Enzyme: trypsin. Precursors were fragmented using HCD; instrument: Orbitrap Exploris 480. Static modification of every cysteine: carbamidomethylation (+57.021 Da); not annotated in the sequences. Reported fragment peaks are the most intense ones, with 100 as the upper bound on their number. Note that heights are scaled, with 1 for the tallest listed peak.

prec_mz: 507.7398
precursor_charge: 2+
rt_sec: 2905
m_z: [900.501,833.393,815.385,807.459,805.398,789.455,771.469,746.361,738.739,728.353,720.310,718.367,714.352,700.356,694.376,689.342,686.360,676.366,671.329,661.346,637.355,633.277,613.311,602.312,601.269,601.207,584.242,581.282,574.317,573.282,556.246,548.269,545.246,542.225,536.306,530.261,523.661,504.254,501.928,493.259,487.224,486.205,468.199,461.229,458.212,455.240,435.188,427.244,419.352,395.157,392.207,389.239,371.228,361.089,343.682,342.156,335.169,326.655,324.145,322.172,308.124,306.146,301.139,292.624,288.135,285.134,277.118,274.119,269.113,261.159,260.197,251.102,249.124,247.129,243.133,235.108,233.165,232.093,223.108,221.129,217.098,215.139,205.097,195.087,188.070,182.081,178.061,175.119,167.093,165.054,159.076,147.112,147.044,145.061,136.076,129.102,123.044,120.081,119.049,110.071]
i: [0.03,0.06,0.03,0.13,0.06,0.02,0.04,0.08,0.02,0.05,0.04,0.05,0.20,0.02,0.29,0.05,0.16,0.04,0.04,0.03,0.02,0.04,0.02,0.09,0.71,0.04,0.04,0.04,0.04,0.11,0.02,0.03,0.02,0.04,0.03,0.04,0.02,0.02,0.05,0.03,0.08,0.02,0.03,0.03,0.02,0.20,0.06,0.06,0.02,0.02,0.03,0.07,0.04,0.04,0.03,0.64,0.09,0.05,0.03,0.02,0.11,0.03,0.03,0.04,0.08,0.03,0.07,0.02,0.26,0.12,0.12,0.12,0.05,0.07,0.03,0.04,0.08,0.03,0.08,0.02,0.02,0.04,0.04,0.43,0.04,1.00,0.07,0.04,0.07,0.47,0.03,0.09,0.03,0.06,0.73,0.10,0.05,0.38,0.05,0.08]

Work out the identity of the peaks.
110.071 = imm H, 120.081 = imm F, 136.076 = imm Y, 145.061 = internal-SG, 167.093 = a2, 182.081 = y1, 195.087 = b2, 217.098 = internal-FS-H2O, 232.093 = internal-SGS, 233.165 = internal-FI-CO, 235.108 = internal-FS, 251.102 = y2-H2O, 261.159 = internal-FI, 269.113 = y2, 285.134 = internal-HF, 308.124 = y3-H2O, 324.145 = b3-H2O, 342.156 = b3, 395.157 = y4-H2O, 427.244 = a4, 455.240 = b4, 542.225 = y5-H2O, 574.317 = a5, 602.312 = b5, 661.346 = a6, 671.329 = b6-H2O, 689.342 = b6, 718.367 = a7, 728.353 = b7-H2O, 746.361 = b7, 805.398 = a8, 815.385 = b8-H2O, 833.393 = b8

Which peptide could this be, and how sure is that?
GHFIFSGSY (99%)

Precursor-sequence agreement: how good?
The expected m/z is 507.7376, making the error +4.3 ppm.

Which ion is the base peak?
Assignment for m/z 182.081: y1, i.e. the last residue (Y), charge 1+.